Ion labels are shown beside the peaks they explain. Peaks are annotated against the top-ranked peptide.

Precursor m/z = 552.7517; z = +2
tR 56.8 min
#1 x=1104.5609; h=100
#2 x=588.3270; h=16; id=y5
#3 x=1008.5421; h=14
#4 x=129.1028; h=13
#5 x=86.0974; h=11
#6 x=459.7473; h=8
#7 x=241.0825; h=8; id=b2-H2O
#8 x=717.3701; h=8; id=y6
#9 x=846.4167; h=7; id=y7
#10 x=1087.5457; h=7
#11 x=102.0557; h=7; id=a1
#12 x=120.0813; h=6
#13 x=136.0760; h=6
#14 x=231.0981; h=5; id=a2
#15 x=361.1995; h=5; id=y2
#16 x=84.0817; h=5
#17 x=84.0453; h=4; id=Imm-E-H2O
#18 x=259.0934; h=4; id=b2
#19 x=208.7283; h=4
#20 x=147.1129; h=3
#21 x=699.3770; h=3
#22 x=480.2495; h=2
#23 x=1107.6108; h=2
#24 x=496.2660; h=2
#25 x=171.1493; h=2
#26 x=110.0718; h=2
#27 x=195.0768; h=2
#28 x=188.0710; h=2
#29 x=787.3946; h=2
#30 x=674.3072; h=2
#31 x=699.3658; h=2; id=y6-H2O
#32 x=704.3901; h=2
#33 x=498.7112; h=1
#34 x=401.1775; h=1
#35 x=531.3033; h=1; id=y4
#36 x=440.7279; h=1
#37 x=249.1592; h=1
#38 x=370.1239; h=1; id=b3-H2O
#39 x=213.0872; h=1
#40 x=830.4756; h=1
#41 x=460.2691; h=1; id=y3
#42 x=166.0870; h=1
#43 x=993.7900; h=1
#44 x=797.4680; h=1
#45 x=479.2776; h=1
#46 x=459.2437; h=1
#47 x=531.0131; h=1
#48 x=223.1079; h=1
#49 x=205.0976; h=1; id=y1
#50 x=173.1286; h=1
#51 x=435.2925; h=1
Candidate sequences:
1) EEEEGAVRW [99%]
Mods: none | Calculated mass: 1103.4884 Da | Precursor error: +0.4 ppm | Explained intensity: 25% | Bond coverage: 7 of 8 | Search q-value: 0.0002 | From protein: Protein FAM53C (FAM53C, Q9NYF3)

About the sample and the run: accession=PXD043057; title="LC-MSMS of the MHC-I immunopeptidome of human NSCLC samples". The sample analysed here came from Homo sapiens. Sample details: material: lung tumor tissue; clinical group: non-small cell lung carcinoma; extract: MHC class I immunoprecipitation (W6/32), eluted peptides. The spectra come from peptides that were not subjected to protease digestion. The instrument in this experiment was orbitrap.